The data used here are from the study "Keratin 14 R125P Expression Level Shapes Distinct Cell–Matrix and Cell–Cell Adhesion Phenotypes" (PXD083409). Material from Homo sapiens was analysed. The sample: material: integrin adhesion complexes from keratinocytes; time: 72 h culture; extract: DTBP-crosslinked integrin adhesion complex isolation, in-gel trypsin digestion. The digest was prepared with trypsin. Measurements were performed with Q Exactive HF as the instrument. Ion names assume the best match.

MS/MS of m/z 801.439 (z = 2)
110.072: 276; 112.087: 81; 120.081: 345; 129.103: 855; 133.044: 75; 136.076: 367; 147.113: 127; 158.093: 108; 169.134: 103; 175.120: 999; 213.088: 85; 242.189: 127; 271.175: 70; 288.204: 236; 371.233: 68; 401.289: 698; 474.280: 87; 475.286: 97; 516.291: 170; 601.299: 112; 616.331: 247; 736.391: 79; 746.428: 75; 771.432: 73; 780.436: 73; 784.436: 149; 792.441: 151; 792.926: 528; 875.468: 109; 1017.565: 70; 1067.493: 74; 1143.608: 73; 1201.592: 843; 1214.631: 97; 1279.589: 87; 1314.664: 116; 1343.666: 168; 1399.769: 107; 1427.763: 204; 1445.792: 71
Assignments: 112.09: immonium R-NH3, 158.09: y1-NH3, 175.12: y1, 242.19: b2, 271.18: y2-NH3, 288.20: y2, 371.23: b3, 401.29: y3, 516.29: y8++, 601.30: b10++, 616.33: y10++, 736.39: y12-NH3++, 746.43: y6, 792.44: parent-H2O++, 792.93: parent-NH3++, 875.47: y7, 1201.59: b10, 1214.63: y10-NH3, 1343.67: y11-NH3, 1399.77: a12, 1427.76: b12
Proposed peptides: {"LKEAEREVMDLLR": "99%"}
Calculated monoisotopic mass: 1600.8607 Da
Matched intensity: 62%
Protein: Laminin subunit gamma-1 (LAMC1, P11047)
Position in protein: 1075-1087
Order not fixed by the main ion series: L1-K2, A4-E5, V8-D10